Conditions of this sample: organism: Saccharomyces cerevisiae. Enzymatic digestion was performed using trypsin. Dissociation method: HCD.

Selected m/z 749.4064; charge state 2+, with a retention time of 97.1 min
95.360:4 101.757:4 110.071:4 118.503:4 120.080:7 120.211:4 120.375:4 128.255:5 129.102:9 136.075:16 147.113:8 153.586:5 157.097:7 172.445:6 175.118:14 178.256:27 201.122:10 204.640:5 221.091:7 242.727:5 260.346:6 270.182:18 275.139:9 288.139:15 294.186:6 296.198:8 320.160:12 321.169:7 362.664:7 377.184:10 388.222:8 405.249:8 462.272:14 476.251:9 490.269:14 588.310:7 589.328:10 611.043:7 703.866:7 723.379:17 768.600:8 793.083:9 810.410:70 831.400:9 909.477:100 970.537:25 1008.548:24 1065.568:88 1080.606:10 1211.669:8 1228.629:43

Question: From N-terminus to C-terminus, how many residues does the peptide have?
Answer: The peptide is 14 residues long.

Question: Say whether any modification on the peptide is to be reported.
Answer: None to report.

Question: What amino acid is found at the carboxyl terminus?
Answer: Residue: arginine (R).

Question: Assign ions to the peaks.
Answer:
175.118  y1
723.379  y6
810.410  y7
909.477  y8
1008.548  y9
1065.568  y10
1228.629  y11
157.097  b2
270.182  b3
490.269  b5
589.328  b6
129.102  a2
462.272  a5
201.122  TV internal
221.091  YG internal
320.160  YGV internal
120.080  imm. F
136.075  imm. Y

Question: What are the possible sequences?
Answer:
  VGIYGVVSSFNTVR	99%